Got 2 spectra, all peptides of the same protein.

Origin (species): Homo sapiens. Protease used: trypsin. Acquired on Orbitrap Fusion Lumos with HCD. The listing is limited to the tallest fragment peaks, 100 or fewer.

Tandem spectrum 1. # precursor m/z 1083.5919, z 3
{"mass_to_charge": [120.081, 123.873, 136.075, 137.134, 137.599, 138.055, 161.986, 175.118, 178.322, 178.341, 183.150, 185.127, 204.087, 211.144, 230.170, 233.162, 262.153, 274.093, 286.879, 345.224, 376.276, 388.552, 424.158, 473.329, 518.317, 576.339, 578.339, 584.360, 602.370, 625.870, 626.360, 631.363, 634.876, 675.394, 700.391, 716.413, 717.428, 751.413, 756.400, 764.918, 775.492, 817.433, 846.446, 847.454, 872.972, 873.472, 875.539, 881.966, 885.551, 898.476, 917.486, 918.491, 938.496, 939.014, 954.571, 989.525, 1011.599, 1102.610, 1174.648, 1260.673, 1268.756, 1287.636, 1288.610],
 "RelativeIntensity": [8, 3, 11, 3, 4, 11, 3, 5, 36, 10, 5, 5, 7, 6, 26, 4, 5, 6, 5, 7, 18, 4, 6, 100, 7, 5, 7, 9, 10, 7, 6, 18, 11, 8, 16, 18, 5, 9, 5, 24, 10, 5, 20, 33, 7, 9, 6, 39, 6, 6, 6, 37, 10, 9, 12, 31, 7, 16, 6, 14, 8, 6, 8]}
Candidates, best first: {"SGEK(+229.16)PLLGGSLMEYAILSAIAAMNEPK(+229.16)": 0.99}
Peaks accounted for: {"136.075": "Y immonium", "183.150": "int PL-CO", "185.127": "int AI", "211.144": "int PL", "230.170": "tag ion", "376.276": "y1", "473.329": "y2", "578.339": "b10²⁺", "584.360": "y3-H2O", "602.370": "y3", "625.870": "b11-H2O²⁺", "626.360": "b11-NH3²⁺", "631.363": "b4", "634.876": "b11²⁺", "700.391": "b12²⁺", "716.413": "y4", "756.400": "b13-NH3²⁺", "764.918": "b13²⁺", "846.446": "b14²⁺", "847.454": "y5", "872.972": "b15-H2O²⁺", "873.472": "b15-H2O²⁺ iso1", "881.966": "b15²⁺", "918.491": "y6", "938.496": "b16²⁺", "954.571": "b7", "989.525": "y7", "1011.599": "b8", "1102.610": "y8", "1260.673": "y10", "1268.756": "b11"}

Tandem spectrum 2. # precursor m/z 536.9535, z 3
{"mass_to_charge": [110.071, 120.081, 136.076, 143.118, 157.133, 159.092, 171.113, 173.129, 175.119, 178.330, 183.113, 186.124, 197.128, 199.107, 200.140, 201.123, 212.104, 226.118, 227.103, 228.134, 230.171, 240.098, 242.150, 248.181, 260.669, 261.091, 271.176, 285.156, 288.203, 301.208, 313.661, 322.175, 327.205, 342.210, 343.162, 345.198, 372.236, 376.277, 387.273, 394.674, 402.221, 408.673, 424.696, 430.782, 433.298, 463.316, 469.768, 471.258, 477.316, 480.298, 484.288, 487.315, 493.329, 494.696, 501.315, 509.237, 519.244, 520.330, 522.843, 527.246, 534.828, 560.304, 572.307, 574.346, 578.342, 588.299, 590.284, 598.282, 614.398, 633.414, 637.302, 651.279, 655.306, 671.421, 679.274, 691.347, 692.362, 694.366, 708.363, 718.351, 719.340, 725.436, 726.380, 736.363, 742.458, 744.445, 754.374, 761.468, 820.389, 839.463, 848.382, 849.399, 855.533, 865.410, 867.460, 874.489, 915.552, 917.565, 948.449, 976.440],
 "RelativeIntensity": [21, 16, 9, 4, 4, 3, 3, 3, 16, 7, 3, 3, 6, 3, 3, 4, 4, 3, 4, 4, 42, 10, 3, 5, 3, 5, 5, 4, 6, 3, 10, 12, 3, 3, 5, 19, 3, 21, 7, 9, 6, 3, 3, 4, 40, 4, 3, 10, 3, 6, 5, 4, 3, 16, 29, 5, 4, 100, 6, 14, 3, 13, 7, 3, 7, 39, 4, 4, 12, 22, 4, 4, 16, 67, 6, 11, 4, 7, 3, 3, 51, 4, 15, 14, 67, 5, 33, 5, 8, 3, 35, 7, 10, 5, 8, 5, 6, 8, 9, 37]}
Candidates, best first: {"(+229.16)-N(+0.98)GWMEQISGK(+229.16)": 0.99}
Peaks accounted for: {"159.092": "W immonium", "230.171": "tag ion", "260.669": "y3²⁺", "345.198": "b1", "372.236": "y5-H2O²⁺", "376.277": "y1", "402.221": "b2", "433.298": "y2", "520.330": "y3", "560.304": "a3", "588.299": "b3", "633.414": "y4", "691.347": "a4", "719.340": "b4", "744.445": "y5-NH3", "761.468": "y5", "820.389": "a5", "848.382": "b5", "948.449": "a6", "976.440": "b6"}

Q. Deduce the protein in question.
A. Heterochromatin protein 1-binding protein 3 (HP1BP3, Q5SSJ5).

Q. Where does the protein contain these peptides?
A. SGEKPLLGGSLMEYAILSAIAAMNEPK (331-357), NGWMEQISGK (394-403).

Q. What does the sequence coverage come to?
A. Of the 553 residues in the protein, the peptides cover 37, or 7%.